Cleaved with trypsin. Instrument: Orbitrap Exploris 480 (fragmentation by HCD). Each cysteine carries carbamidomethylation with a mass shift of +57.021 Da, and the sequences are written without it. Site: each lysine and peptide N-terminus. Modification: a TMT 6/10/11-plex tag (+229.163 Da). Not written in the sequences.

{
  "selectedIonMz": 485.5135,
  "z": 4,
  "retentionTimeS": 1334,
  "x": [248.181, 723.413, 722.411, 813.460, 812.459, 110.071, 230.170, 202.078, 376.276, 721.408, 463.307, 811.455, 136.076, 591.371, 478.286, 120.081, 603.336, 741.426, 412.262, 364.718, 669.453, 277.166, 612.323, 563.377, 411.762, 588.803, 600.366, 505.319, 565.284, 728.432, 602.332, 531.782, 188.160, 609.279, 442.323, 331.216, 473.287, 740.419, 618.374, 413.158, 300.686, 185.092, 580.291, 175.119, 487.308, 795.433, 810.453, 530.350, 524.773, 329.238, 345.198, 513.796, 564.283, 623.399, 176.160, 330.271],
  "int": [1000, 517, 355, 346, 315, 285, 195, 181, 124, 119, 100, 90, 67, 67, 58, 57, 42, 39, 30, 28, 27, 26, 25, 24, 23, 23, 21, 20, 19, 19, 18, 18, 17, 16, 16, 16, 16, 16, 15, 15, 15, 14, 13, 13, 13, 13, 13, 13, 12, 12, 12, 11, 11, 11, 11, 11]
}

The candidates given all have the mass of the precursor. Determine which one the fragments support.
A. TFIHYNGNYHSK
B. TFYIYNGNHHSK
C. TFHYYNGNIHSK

Answer: A
Ion types: b and y; matched: 12 for A, 6 for B and 6 for C.

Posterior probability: 90%
Assignments:
  110.071 imm(H)
  120.081 imm(F)
  136.076 imm(Y)
  230.170 whole tag
  300.686 y_3²⁺
  331.216 b_1
  364.718 b_4²⁺
  376.276 y_1
  463.307 y_2
  478.286 b_2
  524.773 y_7²⁺
  531.782 b_7²⁺
  563.377 a_3
  580.291 b_8-NH3²⁺
  588.803 b_8²⁺
  591.371 b_3
  600.366 y_3
  728.432 b_4